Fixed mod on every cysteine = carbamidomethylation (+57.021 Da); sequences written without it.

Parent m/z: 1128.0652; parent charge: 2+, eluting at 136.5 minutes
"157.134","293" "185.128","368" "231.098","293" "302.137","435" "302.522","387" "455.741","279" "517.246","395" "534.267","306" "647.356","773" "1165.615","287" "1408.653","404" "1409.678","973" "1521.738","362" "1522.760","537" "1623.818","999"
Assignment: LATEAFTLEDFLEQLQQMK (90%)
Mods: none
Formula: C101H159N23O33S
Precursor error: -1.5 ppm
Backbone bonds with an ion: 5 of 18
Residues whose order the peaks leave open: L1-A2, T3-T7, E9-Q14, Q16-K19
Labelled peaks: {"a2": 157.134, "b2": 185.128, "int TE": 231.098, "y4-NH3": 517.246, "y4": 534.267, "y5": 647.356, "y11": 1408.653, "y12": 1521.738}

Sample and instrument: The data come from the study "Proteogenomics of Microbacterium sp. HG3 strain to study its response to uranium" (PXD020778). The sample originates from Microbacterium sp. Sample conditions: strain: HG3. Digestion enzyme: trypsin. Acquisition instrument: Q Exactive HF.